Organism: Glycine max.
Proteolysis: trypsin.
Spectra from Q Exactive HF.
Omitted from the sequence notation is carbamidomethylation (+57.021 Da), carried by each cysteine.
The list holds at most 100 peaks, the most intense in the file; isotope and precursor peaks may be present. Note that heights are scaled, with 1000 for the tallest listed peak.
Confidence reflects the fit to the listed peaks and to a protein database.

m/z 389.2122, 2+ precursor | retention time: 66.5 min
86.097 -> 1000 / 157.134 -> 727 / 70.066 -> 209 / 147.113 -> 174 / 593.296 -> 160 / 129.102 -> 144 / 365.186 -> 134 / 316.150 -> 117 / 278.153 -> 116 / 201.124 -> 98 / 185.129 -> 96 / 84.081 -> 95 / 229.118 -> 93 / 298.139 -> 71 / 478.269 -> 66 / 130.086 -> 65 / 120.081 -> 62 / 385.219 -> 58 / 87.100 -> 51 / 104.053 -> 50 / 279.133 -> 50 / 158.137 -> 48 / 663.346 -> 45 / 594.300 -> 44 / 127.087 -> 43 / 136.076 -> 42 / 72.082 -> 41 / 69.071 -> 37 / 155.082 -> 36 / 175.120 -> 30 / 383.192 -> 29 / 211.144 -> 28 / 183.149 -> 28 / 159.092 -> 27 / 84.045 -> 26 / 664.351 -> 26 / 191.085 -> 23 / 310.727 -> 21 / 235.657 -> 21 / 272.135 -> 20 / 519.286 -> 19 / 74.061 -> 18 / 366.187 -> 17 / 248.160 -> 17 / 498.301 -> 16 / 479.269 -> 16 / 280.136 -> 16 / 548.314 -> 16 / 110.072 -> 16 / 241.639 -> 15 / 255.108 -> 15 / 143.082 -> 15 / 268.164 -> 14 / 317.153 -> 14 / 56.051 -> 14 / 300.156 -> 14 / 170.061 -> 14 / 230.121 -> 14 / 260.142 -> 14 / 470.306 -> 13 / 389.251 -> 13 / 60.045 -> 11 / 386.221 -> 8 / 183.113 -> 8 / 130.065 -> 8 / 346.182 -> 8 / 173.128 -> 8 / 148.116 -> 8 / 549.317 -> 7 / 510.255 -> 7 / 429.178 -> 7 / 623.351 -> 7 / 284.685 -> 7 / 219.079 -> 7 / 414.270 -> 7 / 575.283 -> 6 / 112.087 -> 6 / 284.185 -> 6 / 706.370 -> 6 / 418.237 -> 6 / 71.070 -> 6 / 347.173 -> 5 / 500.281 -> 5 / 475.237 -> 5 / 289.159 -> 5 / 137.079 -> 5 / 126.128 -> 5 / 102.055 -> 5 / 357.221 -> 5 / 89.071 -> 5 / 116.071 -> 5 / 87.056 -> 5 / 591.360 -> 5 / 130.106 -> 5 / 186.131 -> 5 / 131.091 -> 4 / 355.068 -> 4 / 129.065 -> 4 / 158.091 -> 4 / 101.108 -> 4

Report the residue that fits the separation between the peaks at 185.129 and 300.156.
Gap: 115.027 | Match: aspartate (D) | Residue mass: 115.027

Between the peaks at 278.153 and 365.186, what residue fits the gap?
Delta = 87.033; match: serine (S) (residue mass 87.032).

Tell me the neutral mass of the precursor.
776.410 Da; that is (m/z − 1.00728) times 2.

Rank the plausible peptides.
AIDLSMK
Confidence: 0.99

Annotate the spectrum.
147.113: y1
278.153: y2
365.186: y3
478.269: y4
593.296: y5
185.129: b2
300.156: b3
129.102: y1-H2O
130.086: y1-NH3
260.142: y2-H2O
347.173: y3-H2O
575.283: y5-H2O
157.134: a2
173.128: int LS-CO
183.113: int LS-H2O
191.085: int SM-CO
201.124: int LS
219.079: int SM
229.118: int ID
298.139: int DLS-H2O
316.150: int DLS
60.045: imm. S
84.081: imm. K-NH3
86.097: imm. L/I
101.108: imm. K
104.053: imm. M
87.100: imm. L/I 13C
130.106: y1-H2O 13C
131.091: y1-NH3 13C
148.116: y1 13C
158.137: a2 13C
186.131: b2 13C
230.121: int ID 13C
317.153: int DLS 13C
366.187: y3 13C
479.269: y4 13C
594.300: y5 13C